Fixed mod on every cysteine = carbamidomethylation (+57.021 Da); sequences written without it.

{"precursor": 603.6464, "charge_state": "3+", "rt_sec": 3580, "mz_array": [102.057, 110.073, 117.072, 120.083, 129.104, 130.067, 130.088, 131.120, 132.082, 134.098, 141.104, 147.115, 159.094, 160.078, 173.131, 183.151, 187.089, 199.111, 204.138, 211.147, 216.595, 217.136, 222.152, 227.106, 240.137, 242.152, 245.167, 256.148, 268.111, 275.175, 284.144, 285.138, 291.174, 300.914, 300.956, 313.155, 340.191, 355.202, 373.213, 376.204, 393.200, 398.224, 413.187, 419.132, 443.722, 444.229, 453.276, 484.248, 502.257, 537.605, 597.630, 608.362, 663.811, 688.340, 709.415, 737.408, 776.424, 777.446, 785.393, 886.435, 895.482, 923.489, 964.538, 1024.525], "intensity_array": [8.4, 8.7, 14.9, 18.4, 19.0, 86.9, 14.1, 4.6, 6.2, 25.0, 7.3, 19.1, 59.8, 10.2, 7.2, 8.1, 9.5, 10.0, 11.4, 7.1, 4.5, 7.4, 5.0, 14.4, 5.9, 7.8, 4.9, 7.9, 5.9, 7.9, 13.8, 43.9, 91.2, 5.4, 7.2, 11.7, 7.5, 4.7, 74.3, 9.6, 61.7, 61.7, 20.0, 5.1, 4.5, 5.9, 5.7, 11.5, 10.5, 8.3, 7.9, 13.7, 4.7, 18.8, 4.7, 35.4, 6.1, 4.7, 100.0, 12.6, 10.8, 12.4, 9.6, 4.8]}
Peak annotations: 785.393 (y6), 373.213 (y3), 393.200 (y6 2+), 398.224 (b3), 159.094 (W immonium), 285.138 (b2), 737.408 (b6), 413.187 (internal PWE), 147.115 (y1), 129.104 (y1-H2O), 688.340 (y5), 120.083 (F immonium), 227.106 (internal EP), 130.088 (y1-NH3), 284.144 (internal PW), 608.362 (b5), 886.435 (y7), 923.489 (b7), 484.248 (y4-H2O), 502.257 (y4), 199.111 (internal TP), 110.073 (H immonium), 102.057 (E immonium), 183.151 (internal LP-CO), 256.148 (internal PW-CO), 340.191 (internal PIE), 211.147 (internal LP), 453.276 (internal LPIE), 355.202 (y3-H2O), 709.415 (a6), 443.722 (y7 2+)
Top candidate: FHLPIEWTPWEPEK
Posterior probability: 99%
Modifications: none
Formula: C89H121N19O22
Calculated monoisotopic mass: 1807.8934 Da
Intensity explained: 63%
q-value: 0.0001
Stretches of unproven order: F1-H2, P4-I5, P12-E13

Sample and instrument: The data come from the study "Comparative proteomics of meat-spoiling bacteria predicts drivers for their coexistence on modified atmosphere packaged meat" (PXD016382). Recorded for this sample: material: bacterial cells; medium: meat simulation medium; time: exponential growth phase. The protease here was trypsin. Instrument used: Q Exactive HF-X. Fragmentation used: HCD.